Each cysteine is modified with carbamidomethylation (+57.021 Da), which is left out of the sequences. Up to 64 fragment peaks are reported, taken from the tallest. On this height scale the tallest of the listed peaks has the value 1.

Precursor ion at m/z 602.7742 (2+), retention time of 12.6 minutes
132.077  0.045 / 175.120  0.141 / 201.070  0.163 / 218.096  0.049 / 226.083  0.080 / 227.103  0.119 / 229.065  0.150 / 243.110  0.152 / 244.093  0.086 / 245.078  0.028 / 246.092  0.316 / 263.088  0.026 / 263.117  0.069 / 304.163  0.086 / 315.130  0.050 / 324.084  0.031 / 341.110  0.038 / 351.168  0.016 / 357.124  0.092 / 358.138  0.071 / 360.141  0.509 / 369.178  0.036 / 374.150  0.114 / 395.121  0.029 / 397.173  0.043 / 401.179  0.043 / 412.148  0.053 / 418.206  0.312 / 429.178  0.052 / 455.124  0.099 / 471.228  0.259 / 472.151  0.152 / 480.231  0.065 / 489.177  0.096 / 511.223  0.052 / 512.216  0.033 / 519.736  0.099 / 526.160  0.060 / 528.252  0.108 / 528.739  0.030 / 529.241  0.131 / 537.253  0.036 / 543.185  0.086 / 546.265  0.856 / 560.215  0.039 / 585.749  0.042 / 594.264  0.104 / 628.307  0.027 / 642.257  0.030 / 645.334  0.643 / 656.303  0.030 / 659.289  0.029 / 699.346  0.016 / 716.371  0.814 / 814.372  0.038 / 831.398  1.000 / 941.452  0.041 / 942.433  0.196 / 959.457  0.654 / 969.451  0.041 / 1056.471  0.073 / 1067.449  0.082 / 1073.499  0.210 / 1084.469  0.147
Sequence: MNQDAVQNER [high, 99%]
Chemical formula: C46H77N17O19S | Precursor mass error: +3.0 ppm | Measured neutral mass: 1203.534 Da | Order not shown by the fragments: none
Fragment matches: 831.40 = y7, 546.27 = y4, 716.37 = y6, 959.46 = y8, 645.33 = y5, 246.09 = b2, 418.21 = y3, 471.23 = y8-H2O++, 1073.50 = y9, 942.43 = y8-NH3, 243.11 = NQ internal, 472.15 = b4-NH3, 229.07 = b2-NH3, 175.12 = y1, 529.24 = y4-NH3, 374.15 = b3, 528.25 = y4-H2O, 594.26 = precursor-NH3++, 489.18 = b4, 357.12 = b3-NH3, 543.19 = b5-NH3, 244.09 = QD internal, 304.16 = y2, 1056.47 = y9-NH3, 358.14 = NQD internal, 480.23 = y8++, 429.18 = NQDA internal, 315.13 = QDA internal, 218.10 = a2, 401.18 = y3-NH3, 941.45 = y8-H2O, 560.22 = b5, 814.37 = y7-NH3, 537.25 = y9++, 528.74 = y9-NH3++, 642.26 = b6-NH3, 659.29 = b6, 628.31 = y5-NH3, 699.35 = y6-NH3

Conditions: Sample from Homo sapiens. MS/MS fragmentation: HCD.